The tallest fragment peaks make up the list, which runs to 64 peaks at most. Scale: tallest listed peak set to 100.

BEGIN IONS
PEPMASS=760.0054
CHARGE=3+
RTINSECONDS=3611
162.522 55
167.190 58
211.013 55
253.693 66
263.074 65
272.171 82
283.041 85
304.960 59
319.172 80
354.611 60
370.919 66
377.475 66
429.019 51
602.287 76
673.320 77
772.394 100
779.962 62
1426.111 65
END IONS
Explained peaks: 319.17: y3, 602.29: y6, 673.32: y7, 772.39: y8
Leading candidate: AHHDFGHFYGSSYVAAPDGSR
ID confidence: weak, 60%
Close rivals: something unlisted (weak, 40%)
Observed mass: 2276.994 Da

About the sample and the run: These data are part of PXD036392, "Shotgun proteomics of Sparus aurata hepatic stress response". Species sampled: Sparus aurata. enzyme=trypsin. Instrument used: Q Exactive.